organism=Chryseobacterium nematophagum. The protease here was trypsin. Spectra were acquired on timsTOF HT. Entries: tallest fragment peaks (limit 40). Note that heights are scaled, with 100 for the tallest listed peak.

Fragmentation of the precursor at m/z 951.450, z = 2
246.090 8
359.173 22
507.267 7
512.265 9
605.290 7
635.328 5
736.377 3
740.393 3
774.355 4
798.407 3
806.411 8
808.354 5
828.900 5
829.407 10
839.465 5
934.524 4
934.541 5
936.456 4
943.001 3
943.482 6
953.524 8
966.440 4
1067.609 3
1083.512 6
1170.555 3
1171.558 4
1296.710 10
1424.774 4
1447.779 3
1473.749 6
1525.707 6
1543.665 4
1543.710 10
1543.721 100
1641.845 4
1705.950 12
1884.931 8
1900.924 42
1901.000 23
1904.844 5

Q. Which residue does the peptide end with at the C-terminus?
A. It is arginine (R).

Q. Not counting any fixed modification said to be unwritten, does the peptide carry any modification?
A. No modification to report.

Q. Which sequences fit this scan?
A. NMIPFESFEATQFNAR
Est. probability: 0.99

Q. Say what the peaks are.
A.
- 1543.721: y13
- 359.173: b3
- 246.090: b2
- 507.267: y4
- 1525.707: y13-H2O
- 1083.512: y9
- 828.900: y14²⁺
- 635.328: y5
- 936.456: y8
- 966.440: b8
- 1171.558: y10 isotope
- 1170.555: y10
- 736.377: y6

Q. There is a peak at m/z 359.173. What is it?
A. The signal at m/z 359.173 corresponds to b3, namely the first 3 residues (NMI), charge 1+.

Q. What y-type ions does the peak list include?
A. y4, y5, y6, y8, y9, y10, y13 and y14.

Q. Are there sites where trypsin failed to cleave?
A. The peptide contains none.

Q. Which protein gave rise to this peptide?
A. Ribonucleoside-diphosphate reductase subunit alpha (D1631_06770, A0A3M7THH3), residues 338 to 353 (not unique: other genes encoding it, 1).